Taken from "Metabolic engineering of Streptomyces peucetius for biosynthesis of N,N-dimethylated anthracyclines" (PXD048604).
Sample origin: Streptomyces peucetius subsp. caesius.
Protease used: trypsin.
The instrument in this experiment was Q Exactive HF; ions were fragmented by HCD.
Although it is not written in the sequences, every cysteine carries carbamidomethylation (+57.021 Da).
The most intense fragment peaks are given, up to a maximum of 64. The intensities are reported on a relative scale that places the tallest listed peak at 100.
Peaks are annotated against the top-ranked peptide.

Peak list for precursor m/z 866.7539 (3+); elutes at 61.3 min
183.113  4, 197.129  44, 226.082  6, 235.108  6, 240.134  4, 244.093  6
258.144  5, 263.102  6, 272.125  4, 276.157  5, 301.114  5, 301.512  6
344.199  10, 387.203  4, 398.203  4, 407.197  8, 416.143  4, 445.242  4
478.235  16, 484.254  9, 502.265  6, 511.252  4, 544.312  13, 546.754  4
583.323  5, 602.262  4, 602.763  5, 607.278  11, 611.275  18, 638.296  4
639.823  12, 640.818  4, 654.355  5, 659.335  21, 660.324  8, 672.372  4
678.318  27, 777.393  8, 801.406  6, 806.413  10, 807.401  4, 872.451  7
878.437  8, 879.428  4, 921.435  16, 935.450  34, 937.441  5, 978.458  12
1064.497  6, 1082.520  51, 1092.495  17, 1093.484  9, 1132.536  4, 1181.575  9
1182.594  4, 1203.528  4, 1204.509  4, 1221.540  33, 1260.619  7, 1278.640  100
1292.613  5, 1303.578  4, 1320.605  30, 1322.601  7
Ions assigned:
ion	m/z
y2 +EK	276.157
y3 +M	407.197
y4 +A	478.235
y5 +E	607.278
y6 +A	678.318
y7 +V	777.393
y8 +T	878.437
y9 +G	935.450
y10 +F	1082.520
y11 +V	1181.575
y12 +P	1278.640
y12++	639.823
b5	445.242
b6 +V	544.312
b7 +D	659.335
b8 +F	806.413
b9 +D	921.435
b10 +G	978.458
b11 +N	1092.495
b11++	546.754
b12 +E	1221.540
b12++	611.275
b13 +V	1320.605
y2-H2O	258.144
y10-H2O	1064.497
y12-H2O	1260.619
b2-NH3	183.113
b3-NH3	240.134
b12-H2O	1203.528
b12-NH3	1204.509
b12-H2O++	602.262
b12-NH3++	602.763
b13-NH3	1303.578
a13	1292.613
int VP	197.129
int NE-H2O	226.082
int DF-CO	235.108
int NE	244.093
int DF	263.102
int AEA	272.125
int GNE	301.114
int PVF	344.199
int DGNE	416.143
int PVFGT	502.265
Proposed peptide: KAGTSVDFDGNEVPVFGTVAEAMEK, 99%
Modifications: none | Formula: C113H176N28O40S | Calculated mass: 2597.2319 Da | Precursor error: +3.1 ppm | Matched intensity: 85% | Bonds covered: 19 of 24 | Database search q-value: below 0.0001 | Observed mass: 2597.240 Da